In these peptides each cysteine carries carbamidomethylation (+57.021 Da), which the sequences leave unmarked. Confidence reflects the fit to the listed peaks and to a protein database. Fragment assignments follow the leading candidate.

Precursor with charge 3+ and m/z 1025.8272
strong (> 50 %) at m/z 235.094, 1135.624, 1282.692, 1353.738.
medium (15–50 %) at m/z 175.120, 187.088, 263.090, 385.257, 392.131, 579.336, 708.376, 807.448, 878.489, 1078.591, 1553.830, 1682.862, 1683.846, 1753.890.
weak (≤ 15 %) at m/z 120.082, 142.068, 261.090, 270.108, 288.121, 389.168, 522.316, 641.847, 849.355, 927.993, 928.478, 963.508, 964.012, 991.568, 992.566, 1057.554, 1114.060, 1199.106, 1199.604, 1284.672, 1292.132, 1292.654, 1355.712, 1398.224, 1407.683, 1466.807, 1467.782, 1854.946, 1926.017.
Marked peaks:
m/z 175.120: y1 +R
m/z 385.257: y3 +PI
m/z 522.316: y4 +H
m/z 579.336: y5 +G
m/z 708.376: y6 +E
m/z 807.448: y7 +V
m/z 878.489: y8 +A
m/z 991.568: y9 +L
m/z 1078.591: y10 +S
m/z 1135.624: y11 +G
m/z 1282.692: y12 +F
m/z 641.847: y12²⁺
m/z 1353.738: y13 +A
m/z 1466.807: y14 +L
m/z 1553.830: y15 +S
m/z 1682.862: y16 +E
m/z 1753.890: y17 +A
m/z 1854.946: y18 +T
m/z 927.993: y18²⁺
m/z 1926.017: y19 +A
m/z 963.508: y19²⁺
m/z 1114.060: y21²⁺ +DW
m/z 1199.106: y23²⁺ +GI
m/z 1292.132: y25²⁺ +GE
m/z 263.090: b2 +MM
m/z 392.131: b3 +E
m/z 849.355: b8
m/z 235.094: a2
m/z 261.090: int. ME
m/z 270.108: int. ETG-H2O
m/z 288.121: int. ETG
m/z 389.168: int. TAES
m/z 120.082: imm. F
m/z 964.012: y19²⁺+i
m/z 992.566: y9+i
m/z 1199.604: y23²⁺+i
Shortlist:
1. MMETGEGIDWATAESLAFGSLAVEGHPIR | 99%
Modified residues: none | Source protein: 2-oxoglutarate dehydrogenase E1 component (sucA, Q57AX5) | Residues: 644-672 | Organism: Brucella abortus | Precursor neutral mass: 3074.460 Da

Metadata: Source species: Brucella abortus. The sample: strain: 104-M; material: cells. The enzyme used for digestion was trypsin. Run on Q Exactive.